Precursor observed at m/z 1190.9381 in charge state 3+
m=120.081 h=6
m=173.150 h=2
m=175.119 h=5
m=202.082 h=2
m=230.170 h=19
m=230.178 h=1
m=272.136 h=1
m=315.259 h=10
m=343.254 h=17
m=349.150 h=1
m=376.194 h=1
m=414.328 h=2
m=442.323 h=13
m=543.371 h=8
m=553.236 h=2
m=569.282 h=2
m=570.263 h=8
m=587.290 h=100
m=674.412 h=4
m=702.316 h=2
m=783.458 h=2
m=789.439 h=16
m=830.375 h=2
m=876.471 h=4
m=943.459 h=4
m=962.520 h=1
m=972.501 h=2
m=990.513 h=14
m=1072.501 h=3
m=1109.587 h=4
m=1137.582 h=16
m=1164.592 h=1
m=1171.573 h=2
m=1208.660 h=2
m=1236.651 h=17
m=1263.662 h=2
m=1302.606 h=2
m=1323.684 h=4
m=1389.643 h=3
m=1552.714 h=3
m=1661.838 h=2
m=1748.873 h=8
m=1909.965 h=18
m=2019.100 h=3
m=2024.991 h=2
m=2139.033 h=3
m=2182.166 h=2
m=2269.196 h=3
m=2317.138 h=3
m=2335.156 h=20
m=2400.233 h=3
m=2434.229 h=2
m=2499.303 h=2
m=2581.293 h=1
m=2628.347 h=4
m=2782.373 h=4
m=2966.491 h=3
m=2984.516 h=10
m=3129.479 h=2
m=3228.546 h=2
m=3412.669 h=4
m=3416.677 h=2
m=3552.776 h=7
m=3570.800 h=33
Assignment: (+229.16)-IVTMDSNFVPVNDK(+229.16)YSMVELQDPNSNR
ID confidence: 99%
Modified residues: a TMT 6/10/11-plex tag on the N-terminus and a TMT 6/10/11-plex tag on K14
Chemical formula: C149[13C]8H250N38[15N]2O50S2
Cleavages seen: 23 of 26
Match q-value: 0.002
Protein: Alpha-2-macroglobulin-like protein 1 (A2ML1, A8K2U0)
Residues: 141-167
Order not shown by the fragments: P10-V11, P23-N24, S25-N26
Fragment assignments: 175.119 is y1, 376.194 is y3, 587.290 is y5, 702.316 is y6, 830.375 is y7, 943.459 is y8, 1072.501 is y9, 1171.573 is y10, 1302.606 is y11, 1389.643 is y12, 1552.714 is y13, 1909.965 is y14, 2024.991 is y15, 2139.033 is y16, 2335.156 is y18, 2434.229 is y19, 2581.293 is y20, 2782.373 is y22, 3129.479 is y25, 3228.546 is y26, 343.254 is b1, 442.323 is b2, 543.371 is b3, 674.412 is b4, 789.439 is b5, 876.471 is b6, 990.513 is b7, 1137.582 is b8, 1236.651 is b9, 1661.838 is b13, 2019.100 is b14, 2182.166 is b15, 2269.196 is b16, 2400.233 is b17, 2499.303 is b18, 2628.347 is b19, 2984.516 is b22, 272.136 is y2-17, 569.282 is y5-18, 570.263 is y5-17, 2317.138 is y18-18, 972.501 is b7-18, 2966.491 is b22-18, 315.259 is a1, 414.328 is a2, 962.520 is a7, 1109.587 is a8, 1208.660 is a9, 3570.800 is precursor, 202.082 is int(SN), 349.150 is int(SNF), 783.458 is int(PVNDK(+229.16)), 120.081 is imm. F, 230.170 is tag ion

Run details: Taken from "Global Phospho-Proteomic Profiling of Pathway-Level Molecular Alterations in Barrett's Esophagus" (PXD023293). The sample was obtained from Homo sapiens. The sample: material: esophageal biopsy; multiplexed: Barrett's esophagus, paired adjacent normal and non-Barrett's control biopsies. The protease used was trypsin. MS used: Q Exactive HF-X. Where isotope peaks gave a fragment's charge, it was converted to its singly charged m/z.